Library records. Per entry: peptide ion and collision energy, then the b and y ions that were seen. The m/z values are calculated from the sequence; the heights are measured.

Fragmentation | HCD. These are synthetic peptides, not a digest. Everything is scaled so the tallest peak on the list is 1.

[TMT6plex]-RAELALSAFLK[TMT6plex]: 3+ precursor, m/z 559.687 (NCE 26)
* 245.184 0.02 y(2)^2
* 293.679 0.08 b(3)^2
* 318.718 0.16 y(3)^2
* 350.221 0.05 b(4)^2
* 354.236 0.03 y(4)^2
* 376.276 0.72 y(1)
* 385.740 0.14 b(5)^2
* 397.752 0.04 y(5)^2
* 442.282 0.44 b(6)^2
* 485.798 0.53 b(7)^2
* 489.360 0.81 y(2)
* 521.316 1.00 b(8)^2
* 594.851 0.86 b(9)^2
* 636.428 0.62 y(3)
* 651.393 0.38 b(10)^2
* 707.465 0.24 y(4)
* 770.472 0.09 b(5)
* 794.497 0.31 y(5)
* 883.556 0.14 b(6)
* 907.581 0.03 y(6)
* 970.588 0.10 b(7)
* 1041.625 0.16 b(8)
* 1188.694 0.03 b(9)

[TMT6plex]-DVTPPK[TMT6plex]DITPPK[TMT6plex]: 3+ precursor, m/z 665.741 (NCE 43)
* 237.168 0.01 y(2)^2
* 285.694 0.03 y(3)^2
* 345.197 1.00 b(1)
* 376.276 0.78 y(1)
* 444.266 0.47 b(2)
* 473.328 0.51 y(2)
* 545.313 0.43 b(3)
* 548.842 0.04 b(6)^2
* 570.381 0.79 y(3)
* 606.355 0.46 b(7)^2
* 628.903 0.01 y(7)^2
* 642.366 0.02 b(4)
* 662.897 0.05 b(8)^2
* 671.429 0.13 y(4)
* 677.429 0.07 y(8)^2
* 713.421 0.03 b(9)^2
* 725.955 0.14 y(9)^2
* 784.513 0.05 y(5)
* 899.540 0.03 y(6)
* 1211.704 0.02 b(7)

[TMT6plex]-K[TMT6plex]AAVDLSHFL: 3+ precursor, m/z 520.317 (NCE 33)
* 132.102 0.01 y(1)
* 279.170 0.21 y(2)
* 294.218 0.02 b(1)^2
* 329.736 0.02 b(2)^2
* 365.255 0.04 b(3)^2
* 414.789 0.05 b(4)^2
* 416.229 0.05 y(3)
* 472.302 0.47 b(5)^2
* 528.845 0.29 b(6)^2
* 572.361 1.00 b(7)^2
* 616.345 0.01 y(5)
* 640.890 0.10 b(8)^2
* 943.598 0.01 b(5)
* 1143.714 0.03 b(7)

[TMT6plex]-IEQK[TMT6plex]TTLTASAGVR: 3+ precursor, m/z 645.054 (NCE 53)
* 175.119 1.00 y(1)
* 274.187 0.06 y(2)
* 331.209 0.14 y(3)
* 343.254 0.46 b(1)
* 402.246 0.28 y(4)
* 472.297 0.46 b(2)
* 479.310 0.17 b(4)^2
* 529.834 0.11 b(5)^2
* 560.315 0.13 y(6)
* 580.358 0.21 b(6)^2
* 600.355 0.25 b(3)
* 636.900 0.07 b(7)^2
* 661.363 0.10 y(7)
* 687.424 0.08 b(8)^2
* 774.447 0.11 y(8)
* 875.495 0.07 y(9)
* 976.542 0.08 y(10)

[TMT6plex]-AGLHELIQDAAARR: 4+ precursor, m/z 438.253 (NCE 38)
* 175.119 0.28 y(1)
* 237.151 0.04 y(4)^2
* 272.669 0.76 y(5)^2
* 301.207 0.08 b(1)
* 304.690 0.48 b(4)^2
* 330.183 0.04 y(6)^2
* 331.220 0.01 y(2)
* 358.229 0.55 b(2)
* 369.211 0.57 b(5)^2
* 394.212 0.16 y(7)^2
* 402.257 0.03 y(3)
* 425.753 0.21 b(6)^2
* 427.234 0.05 y(11)^3
* 450.754 0.25 y(8)^2
* 471.313 1.00 b(3)
* 473.294 0.05 y(4)
* 482.295 0.03 b(7)^2
* 507.296 0.28 y(9)^2
* 544.331 0.06 y(5)
* 571.817 0.23 y(10)^2
* 603.838 0.01 b(9)^2
* 608.372 0.07 b(4)
* 640.347 0.02 y(11)^2
* 659.358 0.03 y(6)
* 737.414 0.03 b(5)
* 787.417 0.02 y(7)

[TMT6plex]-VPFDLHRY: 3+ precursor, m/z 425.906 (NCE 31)
* 238.124 0.19 y(3)^2
* 294.666 0.13 y(4)^2
* 329.239 1.00 b(1)
* 338.182 0.10 y(2)
* 352.180 0.01 y(5)^2
* 426.291 0.02 b(2)
* 474.240 0.02 y(7)^2
* 475.241 0.45 y(3)
* 573.360 0.12 b(3)
* 588.325 0.23 y(4)
* 688.387 0.40 b(4)
* 703.352 0.26 y(5)
* 801.471 0.02 b(5)
* 850.421 0.05 y(6)
* 947.473 0.01 y(7)